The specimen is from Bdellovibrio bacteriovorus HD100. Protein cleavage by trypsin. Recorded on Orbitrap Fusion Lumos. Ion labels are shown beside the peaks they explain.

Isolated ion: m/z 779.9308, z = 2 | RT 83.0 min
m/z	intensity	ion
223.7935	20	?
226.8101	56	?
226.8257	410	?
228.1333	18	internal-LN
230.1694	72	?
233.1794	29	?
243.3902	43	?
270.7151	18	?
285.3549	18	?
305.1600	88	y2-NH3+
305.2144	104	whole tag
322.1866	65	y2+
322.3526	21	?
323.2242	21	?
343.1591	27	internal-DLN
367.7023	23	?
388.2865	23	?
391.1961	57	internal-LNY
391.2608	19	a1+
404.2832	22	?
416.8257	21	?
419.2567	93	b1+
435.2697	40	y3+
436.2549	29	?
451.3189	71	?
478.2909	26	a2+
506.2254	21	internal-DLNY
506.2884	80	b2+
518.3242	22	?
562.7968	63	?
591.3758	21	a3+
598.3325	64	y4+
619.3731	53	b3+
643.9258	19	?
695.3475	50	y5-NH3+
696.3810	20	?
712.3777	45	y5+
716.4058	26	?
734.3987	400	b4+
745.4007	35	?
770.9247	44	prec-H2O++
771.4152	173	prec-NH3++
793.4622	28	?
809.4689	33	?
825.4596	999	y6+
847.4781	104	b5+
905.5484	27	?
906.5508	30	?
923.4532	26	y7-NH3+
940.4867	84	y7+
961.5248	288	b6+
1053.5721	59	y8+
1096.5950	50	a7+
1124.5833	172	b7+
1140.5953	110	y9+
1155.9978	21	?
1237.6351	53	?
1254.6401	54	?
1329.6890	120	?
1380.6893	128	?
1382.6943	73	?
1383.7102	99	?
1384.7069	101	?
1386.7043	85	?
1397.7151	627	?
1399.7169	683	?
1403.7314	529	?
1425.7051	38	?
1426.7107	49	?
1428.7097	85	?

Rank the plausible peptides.
1) (tmtpro)-NSLDLNYIFR - 99%

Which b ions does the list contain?
b1, b2, b3, b4, b5, b6 and b7.

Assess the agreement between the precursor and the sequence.
The expected m/z is 779.9311, making the error -0.3 ppm.

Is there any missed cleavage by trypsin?
No site was missed.